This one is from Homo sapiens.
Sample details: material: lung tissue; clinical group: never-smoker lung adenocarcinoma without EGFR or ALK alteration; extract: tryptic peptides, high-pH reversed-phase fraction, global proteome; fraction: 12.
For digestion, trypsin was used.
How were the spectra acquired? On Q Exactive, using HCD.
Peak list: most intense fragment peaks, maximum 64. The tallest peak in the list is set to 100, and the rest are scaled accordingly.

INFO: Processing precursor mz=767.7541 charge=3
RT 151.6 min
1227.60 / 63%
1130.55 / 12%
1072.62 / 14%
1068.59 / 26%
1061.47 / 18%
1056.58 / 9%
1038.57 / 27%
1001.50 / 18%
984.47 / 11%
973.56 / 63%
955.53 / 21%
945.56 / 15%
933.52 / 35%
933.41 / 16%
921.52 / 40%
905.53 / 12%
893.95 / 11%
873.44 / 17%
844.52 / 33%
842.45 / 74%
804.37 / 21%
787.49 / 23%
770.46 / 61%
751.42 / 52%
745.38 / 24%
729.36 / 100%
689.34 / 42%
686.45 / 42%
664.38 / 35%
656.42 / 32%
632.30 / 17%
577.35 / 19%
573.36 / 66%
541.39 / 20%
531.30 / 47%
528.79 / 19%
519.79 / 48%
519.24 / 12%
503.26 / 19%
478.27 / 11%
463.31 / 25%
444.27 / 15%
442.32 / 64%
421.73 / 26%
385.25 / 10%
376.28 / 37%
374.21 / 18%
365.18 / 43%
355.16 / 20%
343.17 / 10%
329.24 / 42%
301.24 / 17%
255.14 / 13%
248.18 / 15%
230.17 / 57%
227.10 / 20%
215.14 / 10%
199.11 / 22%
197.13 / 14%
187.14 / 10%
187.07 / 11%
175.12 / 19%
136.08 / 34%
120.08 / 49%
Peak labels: immonium F (120.08); tag ion (230.17); y1 (376.28); y2 (463.31); y3 (577.35); y4 (664.38); b5-CH4SO (729.36); y5 (751.42); b6-CH4SO (842.45); y7 (921.52); b7-CH4SO (955.53); b8-CH4SO (1056.58); y8 (1068.59)
Match: [+229.1629]-EAM[+15.9949]TDIITLFGLSSNSK[+229.1629] (90%)
Formula: C95[13C]8H171N21[15N]2O33S; Cleavages seen: 7 of 16; Source protein: Carnitine O-palmitoyltransferase 1, liver isoform (CPT1A, P50416); Order not fixed by the main ion series: E1-L9, G11-L12